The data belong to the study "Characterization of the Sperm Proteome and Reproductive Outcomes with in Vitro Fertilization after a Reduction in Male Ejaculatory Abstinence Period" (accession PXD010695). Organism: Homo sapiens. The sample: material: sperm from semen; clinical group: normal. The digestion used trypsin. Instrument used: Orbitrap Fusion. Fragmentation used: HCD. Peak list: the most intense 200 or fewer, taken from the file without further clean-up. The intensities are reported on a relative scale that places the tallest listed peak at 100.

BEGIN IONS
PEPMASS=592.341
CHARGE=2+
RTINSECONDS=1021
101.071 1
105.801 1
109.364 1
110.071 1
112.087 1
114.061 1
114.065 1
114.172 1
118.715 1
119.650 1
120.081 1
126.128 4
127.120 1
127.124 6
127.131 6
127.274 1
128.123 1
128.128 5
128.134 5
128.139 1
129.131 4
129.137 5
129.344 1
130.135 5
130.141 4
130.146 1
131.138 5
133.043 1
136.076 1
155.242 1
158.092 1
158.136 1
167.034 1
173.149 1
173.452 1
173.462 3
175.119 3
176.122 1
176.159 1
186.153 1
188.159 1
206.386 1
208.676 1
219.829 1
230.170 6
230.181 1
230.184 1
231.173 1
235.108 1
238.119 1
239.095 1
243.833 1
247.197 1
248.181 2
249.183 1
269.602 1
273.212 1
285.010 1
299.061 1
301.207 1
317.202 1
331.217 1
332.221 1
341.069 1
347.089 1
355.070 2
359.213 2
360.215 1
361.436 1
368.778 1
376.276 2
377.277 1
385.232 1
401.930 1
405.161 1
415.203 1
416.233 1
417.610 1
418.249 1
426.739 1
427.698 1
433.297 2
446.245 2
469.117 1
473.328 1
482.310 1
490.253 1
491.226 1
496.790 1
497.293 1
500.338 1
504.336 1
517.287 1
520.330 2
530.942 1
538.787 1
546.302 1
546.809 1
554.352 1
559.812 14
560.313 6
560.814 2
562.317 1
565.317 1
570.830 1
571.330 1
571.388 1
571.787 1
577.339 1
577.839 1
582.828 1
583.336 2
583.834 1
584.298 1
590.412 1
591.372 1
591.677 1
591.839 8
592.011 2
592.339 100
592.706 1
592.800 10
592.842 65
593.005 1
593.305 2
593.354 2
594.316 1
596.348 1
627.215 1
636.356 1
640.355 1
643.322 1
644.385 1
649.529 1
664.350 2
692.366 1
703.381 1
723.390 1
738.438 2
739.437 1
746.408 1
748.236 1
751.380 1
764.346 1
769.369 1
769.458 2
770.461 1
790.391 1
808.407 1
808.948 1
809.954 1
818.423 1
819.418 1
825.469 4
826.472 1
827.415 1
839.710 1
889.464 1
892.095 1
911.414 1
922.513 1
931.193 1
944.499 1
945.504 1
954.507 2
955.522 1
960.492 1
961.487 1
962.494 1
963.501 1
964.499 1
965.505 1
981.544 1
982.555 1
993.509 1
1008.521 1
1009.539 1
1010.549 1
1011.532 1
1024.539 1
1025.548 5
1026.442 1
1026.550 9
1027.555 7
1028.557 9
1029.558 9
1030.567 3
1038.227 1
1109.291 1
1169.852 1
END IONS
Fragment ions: y1 (376.276); y2 (433.297); y3 (520.330); y5 (738.438); y6 (825.469); b1 (359.213); b2 (446.245); b4 (664.350); b5 (751.380); b6 (808.407); b6-H2O (790.391); a1 (331.217); a2 (418.249); a3 (565.317); a4 (636.356); a5 (723.390); precursor-H2O++ (583.336); precursor++ (592.339); F immonium (120.081); intact tag (230.170); reporter ion (126.128); reporter ion (127.120); reporter ion (127.124); reporter ion (127.131); reporter ion (128.123); reporter ion (128.128); reporter ion (128.134); reporter ion (128.139); reporter ion (129.131); reporter ion (129.137); reporter ion (130.135); reporter ion (130.141); reporter ion (130.146); reporter ion (131.138); intact tag isotope (231.173); a1 isotope (332.221); b1 isotope (360.215); y1 isotope (377.277); precursor-H2O++ isotope (583.834); precursor++ isotope (592.842); y5 isotope (739.437); y6 isotope (826.472)
Best match: [TMT6plex]-ESFASGK[TMT6plex] (95%)
Modifications: a TMT 6/10/11-plex tag on the N-terminus and a TMT 6/10/11-plex tag on K7
Calculated mass: 1182.6650 Da
Matched intensity: 63%
Bond coverage: 5 of 6
Residues the ladder does not order: F3-A4